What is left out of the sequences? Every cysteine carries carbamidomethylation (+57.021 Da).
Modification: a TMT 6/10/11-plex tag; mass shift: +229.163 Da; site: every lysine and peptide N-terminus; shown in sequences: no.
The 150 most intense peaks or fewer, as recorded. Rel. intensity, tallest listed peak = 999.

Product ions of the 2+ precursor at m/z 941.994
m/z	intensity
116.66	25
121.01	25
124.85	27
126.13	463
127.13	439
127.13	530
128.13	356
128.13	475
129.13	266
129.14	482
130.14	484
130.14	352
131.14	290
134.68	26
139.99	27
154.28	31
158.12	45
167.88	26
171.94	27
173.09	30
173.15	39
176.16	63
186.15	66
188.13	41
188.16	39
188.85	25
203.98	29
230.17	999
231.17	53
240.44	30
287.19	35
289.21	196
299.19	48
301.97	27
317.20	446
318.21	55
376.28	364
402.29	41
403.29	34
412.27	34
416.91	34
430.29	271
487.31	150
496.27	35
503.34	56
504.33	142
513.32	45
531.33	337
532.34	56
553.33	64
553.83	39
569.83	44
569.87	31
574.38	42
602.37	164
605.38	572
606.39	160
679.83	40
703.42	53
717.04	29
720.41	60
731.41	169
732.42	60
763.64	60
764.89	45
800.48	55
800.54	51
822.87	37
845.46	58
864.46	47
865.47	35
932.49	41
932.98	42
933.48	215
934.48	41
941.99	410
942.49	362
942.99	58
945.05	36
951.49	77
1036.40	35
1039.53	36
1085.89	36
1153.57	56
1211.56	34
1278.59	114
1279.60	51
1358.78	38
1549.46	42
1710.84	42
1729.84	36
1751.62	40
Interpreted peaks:
| m/z | ion |
|---|---|
| 376.28 | y1 +K |
| 504.33 | y2 +Q |
| 605.38 | y3 +T |
| 720.41 | y4 +D |
| 864.46 | y6 +GS |
| 317.20 | b1 +S |
| 430.29 | b2 +L |
| 531.33 | b3 +T |
| 602.37 | b4 +A |
| 731.41 | b5 +E |
| 845.46 | b6 +N |
| 932.49 | b7 +S |
| 1278.59 | b11 |
| 487.31 | y2-17 |
| 412.27 | b2-18 |
| 513.32 | b3-18 |
| 289.21 | a1 |
| 402.29 | a2 |
| 503.34 | a3 |
| 574.38 | a4 |
| 703.42 | a5 |
| 933.48 | prec-17^2 |
| 941.99 | prec^2 |
| 173.09 | int TA |
| 230.17 | intact tag |
| 126.13 | tag reporter |
| 127.13 | tag reporter |
| 127.13 | tag reporter |
| 128.13 | tag reporter |
| 128.13 | tag reporter |
| 129.13 | tag reporter |
| 129.14 | tag reporter |
| 130.14 | tag reporter |
| 130.14 | tag reporter |
| 131.14 | tag reporter |
| 231.17 | intact tag M+1 |
| 318.21 | b1 M+1 |
| 532.34 | b3 M+1 |
| 606.39 | y3 M+1 |
| 732.42 | b5 M+1 |
| 865.47 | y6 M+1 |
| 942.49 | prec^2 M+1 |
| 942.99 | prec^2 M+2 |
| 1279.60 | b11 M+1 |
Suggested sequence: SLTAENSSGSDTQK
Certainty: very high
Chemical formula: C71[13C]8H133N19[15N]2O31
Theoretical neutral mass: 1881.9685 Da
Matched intensity: 84%
Cleavages seen: 12 of 13
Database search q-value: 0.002
Protein match: Titin (Ttn, A2ASS6)
Taxon: Mus musculus
Stretches of unproven order: G9-S10

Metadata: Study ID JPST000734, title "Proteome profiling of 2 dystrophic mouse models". Sample: Mus musculus. Recorded for this sample: strain: C57BL/6 background; material: tibialis anterior muscle; health: mixed: healthy and Duchenne muscular dystrophy models; time: 80 weeks of age; multiplexed genotypes: wild type, mdx, mdx52 (3 mice each); fraction: IEF fraction 38. The proteins were cleaved with trypsin. MS instrument: Q Exactive | fragmentation: HCD.